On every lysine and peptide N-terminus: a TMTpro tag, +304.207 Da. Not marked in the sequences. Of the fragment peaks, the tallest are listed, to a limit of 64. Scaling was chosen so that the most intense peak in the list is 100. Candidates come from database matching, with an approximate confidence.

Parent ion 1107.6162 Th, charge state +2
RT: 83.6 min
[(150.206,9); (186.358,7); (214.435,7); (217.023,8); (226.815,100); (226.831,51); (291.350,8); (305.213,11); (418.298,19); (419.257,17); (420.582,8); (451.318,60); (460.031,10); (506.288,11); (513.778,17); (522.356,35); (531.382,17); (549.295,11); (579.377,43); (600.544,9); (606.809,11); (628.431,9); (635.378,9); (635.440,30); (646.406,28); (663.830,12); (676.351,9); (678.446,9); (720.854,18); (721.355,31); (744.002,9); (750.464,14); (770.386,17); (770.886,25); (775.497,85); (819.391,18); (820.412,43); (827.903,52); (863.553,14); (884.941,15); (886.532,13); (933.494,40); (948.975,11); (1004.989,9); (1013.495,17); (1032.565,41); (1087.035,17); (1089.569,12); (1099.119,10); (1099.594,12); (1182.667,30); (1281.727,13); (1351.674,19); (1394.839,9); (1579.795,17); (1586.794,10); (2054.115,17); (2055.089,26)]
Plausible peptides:
1) NSQGELVGFDIDLAK, very high
PTMs: only the fixed ones
Elemental formula: C86[13C]14H162N20[15N]4O31
Share of listed intensity explained: 34%
Backbone bonds with an ion: 11 of 14
Residues whose order the peaks leave open: Q3-E5, F9-D10
Peaks accounted for: whole tag 305.21, b1 419.26, y1 451.32, b2 506.29, y2 522.36, y3 635.44, y4 750.46, b5 820.41, y5 863.55, b6 933.49, b7 1032.57, b8 1089.57, parent-NH3^2 1099.12, y8 1182.67, y9 1281.73, b10 1351.67, y10 1394.84, b12 1579.80

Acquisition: The sample was digested using trypsin. Mass spectrometer: Orbitrap Fusion Lumos.